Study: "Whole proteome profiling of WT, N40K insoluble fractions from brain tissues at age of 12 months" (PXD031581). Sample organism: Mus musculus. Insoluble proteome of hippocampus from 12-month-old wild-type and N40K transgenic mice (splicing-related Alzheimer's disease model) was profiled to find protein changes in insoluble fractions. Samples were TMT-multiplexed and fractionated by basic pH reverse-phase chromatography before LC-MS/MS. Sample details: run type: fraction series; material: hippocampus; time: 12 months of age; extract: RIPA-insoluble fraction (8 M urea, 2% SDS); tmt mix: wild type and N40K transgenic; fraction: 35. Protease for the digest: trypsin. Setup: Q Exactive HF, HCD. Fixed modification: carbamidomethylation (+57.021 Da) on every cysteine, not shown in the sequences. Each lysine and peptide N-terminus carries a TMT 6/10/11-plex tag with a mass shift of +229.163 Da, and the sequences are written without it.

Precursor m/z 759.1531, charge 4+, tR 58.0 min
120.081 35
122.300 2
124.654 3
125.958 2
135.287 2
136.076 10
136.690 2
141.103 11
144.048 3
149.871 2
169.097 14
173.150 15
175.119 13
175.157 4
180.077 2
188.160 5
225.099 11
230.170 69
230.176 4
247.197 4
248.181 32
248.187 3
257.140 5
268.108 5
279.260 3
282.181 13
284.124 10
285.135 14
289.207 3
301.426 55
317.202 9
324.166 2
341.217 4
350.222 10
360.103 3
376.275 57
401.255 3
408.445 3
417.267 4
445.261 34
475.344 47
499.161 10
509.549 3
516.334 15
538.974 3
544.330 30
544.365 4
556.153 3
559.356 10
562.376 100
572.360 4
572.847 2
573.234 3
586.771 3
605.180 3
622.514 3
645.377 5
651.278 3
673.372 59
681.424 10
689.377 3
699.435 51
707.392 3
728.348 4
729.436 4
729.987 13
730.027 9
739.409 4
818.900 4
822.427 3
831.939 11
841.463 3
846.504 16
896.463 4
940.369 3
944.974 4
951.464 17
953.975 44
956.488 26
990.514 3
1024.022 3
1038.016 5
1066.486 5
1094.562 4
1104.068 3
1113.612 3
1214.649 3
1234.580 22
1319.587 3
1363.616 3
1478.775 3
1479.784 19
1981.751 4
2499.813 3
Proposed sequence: SQVEPADYKADEDPALFHSVK
Estimated probability: 90%
Alternative assignments: n/a
Chemical formula: C128[13C]12H216N29[15N]3O42
Precursor error: -7.6 ppm
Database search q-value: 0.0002
Taxon: Mus musculus
Neutral mass: 3032.583 Da
Residues whose order the peaks leave open: P5-A6, Y8-D11, P14-A15
Marked peaks: 376.275 -> y1, 475.344 -> y2, 562.376 -> y3, 699.435 -> y4, 350.222 -> y4²⁺, 846.504 -> y5, 317.202 -> b1, 445.261 -> b2, 544.330 -> b3, 673.372 -> b4, 841.463 -> b6, 956.488 -> b7, 831.939 -> b11²⁺, 896.463 -> b12²⁺, 953.975 -> b13²⁺, 1038.016 -> b15²⁺, 1094.562 -> b16²⁺, 544.365 -> y3-H2O, 681.424 -> y4-H2O, 341.217 -> y4-H2O²⁺, 944.974 -> b13-H2O²⁺, 289.207 -> a1, 417.267 -> a2, 516.334 -> a3, 645.377 -> a4, 141.103 -> int. PA-CO, 169.097 -> int. PA, 225.099 -> int. HS, 257.140 -> int. FH-CO, 282.181 -> int. PAL, 284.124 -> int. PAD, 285.135 -> int. FH, 324.166 -> int. HSV, 360.103 -> int. DED, 707.392 -> int. ADYK, 120.081 -> Imm-F, 136.076 -> Imm-Y, 230.170 -> whole tag